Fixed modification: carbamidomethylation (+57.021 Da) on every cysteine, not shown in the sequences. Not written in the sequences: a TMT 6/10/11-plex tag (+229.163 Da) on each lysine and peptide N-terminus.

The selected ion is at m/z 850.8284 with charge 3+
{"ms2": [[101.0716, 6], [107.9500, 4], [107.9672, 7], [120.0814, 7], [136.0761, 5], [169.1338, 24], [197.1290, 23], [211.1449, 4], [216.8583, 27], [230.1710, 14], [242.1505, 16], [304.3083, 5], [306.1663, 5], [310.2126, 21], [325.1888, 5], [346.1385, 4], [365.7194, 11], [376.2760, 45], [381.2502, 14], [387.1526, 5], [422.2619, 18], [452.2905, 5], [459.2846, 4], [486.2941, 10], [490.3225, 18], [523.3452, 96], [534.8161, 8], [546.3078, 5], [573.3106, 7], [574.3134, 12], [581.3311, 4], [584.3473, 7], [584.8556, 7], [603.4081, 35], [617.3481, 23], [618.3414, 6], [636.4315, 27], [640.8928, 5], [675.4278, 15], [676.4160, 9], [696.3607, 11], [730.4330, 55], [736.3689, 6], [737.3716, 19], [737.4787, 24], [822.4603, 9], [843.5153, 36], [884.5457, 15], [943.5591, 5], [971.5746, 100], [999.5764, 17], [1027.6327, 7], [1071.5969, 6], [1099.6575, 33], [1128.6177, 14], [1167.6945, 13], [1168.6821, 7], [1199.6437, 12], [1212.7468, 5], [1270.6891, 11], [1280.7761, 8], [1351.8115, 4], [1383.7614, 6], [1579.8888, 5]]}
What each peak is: y1 = 376.2760, y2 = 523.3452, y3 = 636.4315, y4 = 737.4787, y5 = 884.5457, y6 = 999.5764, y7 = 1128.6177, y8 = 1199.6437, y9 = 1270.6891, y10 = 1383.7614, y12 = 1579.8888, b3 = 546.3078, b4 = 617.3481, b5 = 730.4330, b6 = 843.5153, b7 = 971.5746, b9 = 1167.6945, b10 = 1280.7761, b11 = 1351.8115, PV-CO internal = 169.1338, PV internal = 197.1290, LQ internal = 242.1505, PVL internal = 310.2126, QPV internal = 325.1888, PVLA internal = 381.2502, AAED internal = 387.1526, ILQP internal = 452.2905, PVLAAE internal = 581.3311, Q immonium = 101.0716, F immonium = 120.0814, intact tag = 230.1710
Best hit: TSQAILQPVLAAEDFTIFK
Estimated probability: 0.99
PTMs: only the fixed ones; Theoretical neutral mass: 2549.4511 Da; Protein: Cilia- and flagella-associated protein 36 (Cfap36, Q4V8E4); Species: Rattus norvegicus; Neutral mass: 2549.463 Da; Residues the ladder does not order: T1-Q3, P8-V9

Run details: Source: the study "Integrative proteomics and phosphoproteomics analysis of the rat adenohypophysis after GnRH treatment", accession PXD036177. Derived from Rattus norvegicus. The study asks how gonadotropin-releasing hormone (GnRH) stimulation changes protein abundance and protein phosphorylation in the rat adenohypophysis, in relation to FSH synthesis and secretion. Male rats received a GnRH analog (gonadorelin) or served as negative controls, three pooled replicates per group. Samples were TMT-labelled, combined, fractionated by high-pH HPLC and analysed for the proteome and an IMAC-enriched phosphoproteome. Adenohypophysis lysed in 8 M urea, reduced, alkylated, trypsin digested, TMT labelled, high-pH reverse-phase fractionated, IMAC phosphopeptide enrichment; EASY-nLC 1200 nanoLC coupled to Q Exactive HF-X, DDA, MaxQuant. Conditions of this sample: material: adenohypophysis; multiplexed conditions: negative control and GnRH (gonadorelin) treated. The digestion used trypsin. Which fragmentation method? HCD.